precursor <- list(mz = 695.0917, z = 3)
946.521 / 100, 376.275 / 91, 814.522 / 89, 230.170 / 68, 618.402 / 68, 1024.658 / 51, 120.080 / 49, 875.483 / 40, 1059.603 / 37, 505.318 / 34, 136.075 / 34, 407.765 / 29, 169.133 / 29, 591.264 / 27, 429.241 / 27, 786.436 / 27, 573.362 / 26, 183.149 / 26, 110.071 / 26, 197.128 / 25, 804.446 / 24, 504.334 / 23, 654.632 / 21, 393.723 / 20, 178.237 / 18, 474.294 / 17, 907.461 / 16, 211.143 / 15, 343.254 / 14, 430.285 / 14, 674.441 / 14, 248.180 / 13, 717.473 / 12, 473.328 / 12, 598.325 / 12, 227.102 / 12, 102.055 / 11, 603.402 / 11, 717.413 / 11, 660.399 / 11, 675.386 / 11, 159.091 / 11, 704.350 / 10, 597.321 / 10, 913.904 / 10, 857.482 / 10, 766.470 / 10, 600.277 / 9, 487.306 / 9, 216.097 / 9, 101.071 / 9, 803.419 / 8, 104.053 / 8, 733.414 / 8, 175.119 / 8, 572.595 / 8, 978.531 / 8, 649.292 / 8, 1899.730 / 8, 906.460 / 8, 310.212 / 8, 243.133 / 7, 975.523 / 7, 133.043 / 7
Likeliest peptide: (tmt)-LMVSGSAALPLPVLEK(tmt), very strong, 99%
Precursor mass error: +0.2 ppm; Cleavages seen: 14 of 15; Source protein: Acyl-CoA synthetase family member 3 (ACSF3, A0ABI7WN92); Position in protein: 395-410; Measured neutral mass: 2082.253 Da; Order not shown by the fragments: P10-L11
Explained peaks:
m/z 102.055: E immonium
m/z 104.053: M immonium
m/z 169.133: int PV-CO
m/z 183.149: int LP-CO
m/z 197.128: int PV
m/z 211.143: int LP
m/z 216.097: int GSA
m/z 230.170: intact tag
m/z 243.133: int LE
m/z 310.212: int LPV
m/z 343.254: b1
m/z 376.275: y1
m/z 407.765: y5++
m/z 474.294: b2
m/z 487.306: y2-H2O
m/z 505.318: y2
m/z 573.362: b3
m/z 618.402: y3
m/z 660.399: b4
m/z 717.413: b5
m/z 717.473: y4
m/z 786.436: b6-H2O
m/z 804.446: b6
m/z 814.522: y5
m/z 857.482: b7-H2O
m/z 875.483: b7
m/z 946.521: b8
m/z 1024.658: y7
m/z 1059.603: b9

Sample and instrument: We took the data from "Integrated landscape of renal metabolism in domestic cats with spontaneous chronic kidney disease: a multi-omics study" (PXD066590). Sample source (organism): Felis catus. Recorded for this sample: material: kidney cortex. Digestion: trypsin. Spectra were acquired on Orbitrap Fusion Lumos.